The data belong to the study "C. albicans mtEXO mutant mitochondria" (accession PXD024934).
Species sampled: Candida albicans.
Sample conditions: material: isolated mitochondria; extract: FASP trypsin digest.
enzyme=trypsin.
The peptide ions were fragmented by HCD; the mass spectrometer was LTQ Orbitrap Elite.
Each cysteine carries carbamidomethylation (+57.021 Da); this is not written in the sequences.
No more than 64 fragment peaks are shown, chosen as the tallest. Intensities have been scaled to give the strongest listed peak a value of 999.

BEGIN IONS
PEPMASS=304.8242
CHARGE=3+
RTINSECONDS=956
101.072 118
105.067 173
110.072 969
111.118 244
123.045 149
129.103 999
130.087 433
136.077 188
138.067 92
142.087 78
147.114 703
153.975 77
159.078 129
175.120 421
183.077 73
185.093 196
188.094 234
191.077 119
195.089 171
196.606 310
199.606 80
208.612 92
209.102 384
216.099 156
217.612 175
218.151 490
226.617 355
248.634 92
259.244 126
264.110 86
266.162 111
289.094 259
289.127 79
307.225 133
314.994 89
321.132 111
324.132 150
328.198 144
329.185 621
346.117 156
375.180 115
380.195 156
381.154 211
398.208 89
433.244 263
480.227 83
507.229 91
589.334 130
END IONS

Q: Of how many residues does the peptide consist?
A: Residue count: 9.

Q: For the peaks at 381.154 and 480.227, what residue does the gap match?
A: The two peaks differ by 99.073; this matches valine (V), residue mass 99.068.

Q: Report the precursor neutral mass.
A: Take the m/z, subtract 1.00728, multiply what remains by 3, and you get 911.451 Da.

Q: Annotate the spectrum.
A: imm(Q) = 101.072, imm(H) = 110.072, y1-H2O = 129.103, y1-NH3 = 130.087, y1 = 147.114, a2 = 159.078, b4 2+ = 191.077, internal HG = 195.089, y4-NH3 2+ = 208.612, internal SQ = 216.099, y2 = 218.151, b3 = 324.132, y3-H2O = 328.198, y3-NH3 = 329.185, b4 = 381.154, y4 = 433.244, b5 = 480.227, y6 = 589.334

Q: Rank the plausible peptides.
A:
  DAHGVSQAK [high]

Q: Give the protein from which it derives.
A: Small ribosomal subunit protein uS15 (RPS13, A0A1D8PPE0), residues 56 to 64.

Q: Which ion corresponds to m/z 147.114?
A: m/z 147.114 corresponds to y1, i.e. the last residue (K), charge 1+.